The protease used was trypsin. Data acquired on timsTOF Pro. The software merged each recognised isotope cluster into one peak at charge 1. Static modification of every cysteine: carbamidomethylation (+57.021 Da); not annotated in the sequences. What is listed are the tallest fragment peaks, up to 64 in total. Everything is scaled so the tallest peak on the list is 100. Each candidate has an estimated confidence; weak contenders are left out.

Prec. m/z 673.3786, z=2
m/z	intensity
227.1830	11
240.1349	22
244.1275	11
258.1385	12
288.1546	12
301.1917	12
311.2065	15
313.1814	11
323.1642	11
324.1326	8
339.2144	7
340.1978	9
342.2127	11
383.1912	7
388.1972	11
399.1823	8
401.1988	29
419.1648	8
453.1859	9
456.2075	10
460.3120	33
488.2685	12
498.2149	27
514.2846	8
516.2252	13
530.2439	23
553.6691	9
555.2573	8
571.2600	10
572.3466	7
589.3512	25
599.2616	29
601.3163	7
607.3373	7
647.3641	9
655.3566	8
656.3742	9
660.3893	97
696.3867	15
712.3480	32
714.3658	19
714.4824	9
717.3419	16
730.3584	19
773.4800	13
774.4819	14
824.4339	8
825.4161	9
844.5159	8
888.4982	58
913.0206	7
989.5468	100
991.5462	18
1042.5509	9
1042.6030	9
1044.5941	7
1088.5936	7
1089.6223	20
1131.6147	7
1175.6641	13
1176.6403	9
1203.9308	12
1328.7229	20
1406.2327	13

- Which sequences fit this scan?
    GLSVTDIAESILK (99%)

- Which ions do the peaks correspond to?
  * 460.3120 = y4
* 589.3512 = y5
* 660.3893 = y6
* 773.4800 = y7
* 888.4982 = y8
* 989.5468 = y9
* 1175.6641 = y11
* 240.1349 = b3-H2O
* 288.1546 = SVT internal
* 401.1988 = TDIA internal